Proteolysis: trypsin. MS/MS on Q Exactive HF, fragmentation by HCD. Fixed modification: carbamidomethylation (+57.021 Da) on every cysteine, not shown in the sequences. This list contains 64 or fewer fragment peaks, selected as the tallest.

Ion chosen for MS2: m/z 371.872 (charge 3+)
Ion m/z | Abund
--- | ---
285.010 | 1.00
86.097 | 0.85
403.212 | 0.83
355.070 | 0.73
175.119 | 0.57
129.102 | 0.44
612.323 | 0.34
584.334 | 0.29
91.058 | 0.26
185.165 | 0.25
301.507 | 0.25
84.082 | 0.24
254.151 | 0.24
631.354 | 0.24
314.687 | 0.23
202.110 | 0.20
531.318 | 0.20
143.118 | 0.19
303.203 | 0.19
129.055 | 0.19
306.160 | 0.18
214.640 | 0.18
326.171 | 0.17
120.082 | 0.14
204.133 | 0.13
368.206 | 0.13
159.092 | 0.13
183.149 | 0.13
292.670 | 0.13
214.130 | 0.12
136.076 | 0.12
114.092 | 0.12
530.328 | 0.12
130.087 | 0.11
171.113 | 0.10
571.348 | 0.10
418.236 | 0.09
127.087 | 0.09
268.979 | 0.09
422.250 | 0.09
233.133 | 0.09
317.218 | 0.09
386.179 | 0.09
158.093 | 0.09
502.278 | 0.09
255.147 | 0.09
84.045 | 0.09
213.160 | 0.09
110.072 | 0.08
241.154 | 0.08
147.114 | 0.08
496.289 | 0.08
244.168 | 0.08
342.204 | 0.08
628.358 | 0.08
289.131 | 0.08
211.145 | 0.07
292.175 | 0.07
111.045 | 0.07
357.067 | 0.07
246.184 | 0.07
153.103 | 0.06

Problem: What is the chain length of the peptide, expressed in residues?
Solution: 10 residues long.

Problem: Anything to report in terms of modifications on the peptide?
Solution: None.

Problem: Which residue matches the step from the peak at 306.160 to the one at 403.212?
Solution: Between the peaks lies a gap of 97.052, matching proline (P), for which the residue mass is 97.053.

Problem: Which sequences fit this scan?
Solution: GRPGPFVPMR (prob. 0.99)

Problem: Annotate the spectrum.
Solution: 175.119 [y1]; 306.160 [y2]; 403.212 [y3]; 202.110 [y3 2+]; 502.278 [y4]; 214.130 [b2]; 368.206 [b4]; 233.133 [b5 2+]; 612.323 [b6]; 158.093 [y1-NH3]; 289.131 [y2-NH3]; 584.334 [a6]; 120.082 [imm F]